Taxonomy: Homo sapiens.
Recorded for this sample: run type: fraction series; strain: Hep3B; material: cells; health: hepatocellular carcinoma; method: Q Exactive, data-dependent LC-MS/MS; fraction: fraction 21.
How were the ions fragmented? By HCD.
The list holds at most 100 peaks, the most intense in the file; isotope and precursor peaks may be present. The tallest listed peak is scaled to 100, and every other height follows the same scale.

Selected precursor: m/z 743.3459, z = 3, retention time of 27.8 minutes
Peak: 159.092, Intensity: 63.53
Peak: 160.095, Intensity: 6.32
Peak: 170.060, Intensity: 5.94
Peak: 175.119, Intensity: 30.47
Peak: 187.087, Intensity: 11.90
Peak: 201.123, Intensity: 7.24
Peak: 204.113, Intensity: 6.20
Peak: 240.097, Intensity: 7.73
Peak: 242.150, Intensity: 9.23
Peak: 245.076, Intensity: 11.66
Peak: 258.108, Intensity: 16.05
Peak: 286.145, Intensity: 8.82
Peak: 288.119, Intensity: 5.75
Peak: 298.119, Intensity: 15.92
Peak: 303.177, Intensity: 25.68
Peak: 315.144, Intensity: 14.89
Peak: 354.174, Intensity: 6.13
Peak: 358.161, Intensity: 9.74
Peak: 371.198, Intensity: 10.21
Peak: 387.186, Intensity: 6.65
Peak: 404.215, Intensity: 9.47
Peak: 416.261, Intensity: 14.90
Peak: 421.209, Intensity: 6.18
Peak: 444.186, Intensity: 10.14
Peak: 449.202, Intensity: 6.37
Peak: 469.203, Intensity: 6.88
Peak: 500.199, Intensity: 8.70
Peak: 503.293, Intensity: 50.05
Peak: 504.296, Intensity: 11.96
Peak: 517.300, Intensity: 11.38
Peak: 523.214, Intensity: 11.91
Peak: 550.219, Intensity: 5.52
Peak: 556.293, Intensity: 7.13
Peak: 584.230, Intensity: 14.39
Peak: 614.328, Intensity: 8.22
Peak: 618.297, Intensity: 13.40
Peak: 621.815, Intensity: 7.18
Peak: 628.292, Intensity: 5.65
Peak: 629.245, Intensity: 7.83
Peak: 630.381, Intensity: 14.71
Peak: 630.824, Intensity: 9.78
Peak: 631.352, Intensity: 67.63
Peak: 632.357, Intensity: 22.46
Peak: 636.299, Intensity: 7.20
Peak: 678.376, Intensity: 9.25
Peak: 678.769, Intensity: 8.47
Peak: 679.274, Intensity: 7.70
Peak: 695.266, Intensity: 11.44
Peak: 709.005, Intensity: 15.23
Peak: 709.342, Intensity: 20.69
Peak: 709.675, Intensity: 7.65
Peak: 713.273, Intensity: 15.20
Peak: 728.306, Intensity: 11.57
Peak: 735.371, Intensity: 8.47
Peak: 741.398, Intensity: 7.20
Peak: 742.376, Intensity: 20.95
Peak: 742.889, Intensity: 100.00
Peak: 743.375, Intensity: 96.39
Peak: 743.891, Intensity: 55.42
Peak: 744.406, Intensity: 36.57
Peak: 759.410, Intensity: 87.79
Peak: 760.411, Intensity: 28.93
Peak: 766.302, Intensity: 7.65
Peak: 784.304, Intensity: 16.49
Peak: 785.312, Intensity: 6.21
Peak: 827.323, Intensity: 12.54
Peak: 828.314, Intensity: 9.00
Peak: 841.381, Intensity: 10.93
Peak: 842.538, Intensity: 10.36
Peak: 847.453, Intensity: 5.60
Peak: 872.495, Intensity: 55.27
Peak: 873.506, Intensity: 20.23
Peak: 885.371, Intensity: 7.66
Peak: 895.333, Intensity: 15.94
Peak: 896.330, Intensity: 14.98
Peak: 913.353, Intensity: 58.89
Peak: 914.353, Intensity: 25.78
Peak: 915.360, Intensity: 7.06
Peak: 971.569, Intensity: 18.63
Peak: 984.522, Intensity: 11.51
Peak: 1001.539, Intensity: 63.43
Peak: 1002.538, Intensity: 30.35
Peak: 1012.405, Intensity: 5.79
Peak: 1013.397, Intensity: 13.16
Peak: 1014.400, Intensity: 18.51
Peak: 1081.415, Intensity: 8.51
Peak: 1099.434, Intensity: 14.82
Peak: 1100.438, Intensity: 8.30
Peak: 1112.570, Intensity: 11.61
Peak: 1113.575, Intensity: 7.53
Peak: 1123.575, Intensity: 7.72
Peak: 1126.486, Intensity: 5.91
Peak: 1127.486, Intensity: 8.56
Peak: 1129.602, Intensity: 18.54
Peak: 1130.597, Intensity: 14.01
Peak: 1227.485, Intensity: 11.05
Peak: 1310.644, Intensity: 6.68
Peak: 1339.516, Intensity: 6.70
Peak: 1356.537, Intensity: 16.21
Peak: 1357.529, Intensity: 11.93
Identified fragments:
159.09	imm W
160.10	imm W M+1
175.12	y1
201.12	internal-SI
240.10	internal-QE-18
242.15	internal-LQ
245.08	internal-DE
258.11	internal-QE
303.18	y2
315.14	internal-WQ
354.17	b3
416.26	y3
444.19	internal-EWQ
469.20	b4
503.29	y4
504.30	y4 M+1
550.22	b9(2+)
556.29	y9-18(2+)
584.23	b5
614.33	y5-17
631.35	y5
632.36	y5 M+1
678.77	b11(2+)
679.27	b11(2+) M+1
695.27	b6-18
713.27	b6
741.40	y6-18
759.41	y6
760.41	y6 M+1
766.30	b7-18
784.30	b7
785.31	b7 M+1
872.50	y7
873.51	y7 M+1
913.35	b8
914.35	b8 M+1
915.36	b8 M+2
1001.54	y8
1002.54	y8 M+1
1081.42	b9-18
1099.43	b9
1100.44	b9 M+1
1112.57	y9-17
1113.58	y9-17 M+1
1129.60	y9
1130.60	y9 M+1
1227.49	b10
1339.52	b11-17
1356.54	b11
1357.53	b11 M+1
Sequence: [Gln->pyro-Glu]-QNKDDEAEWQELQQSIQR
Confidence: high
Could also be: none
Molecular formula: C93H142N28O36 | Calculated monoisotopic mass: 2227.0142 Da | Share of listed intensity explained: 57% | Cleavages seen: 15 of 17 | Organism: Homo sapiens | Neutral mass: 2227.016 Da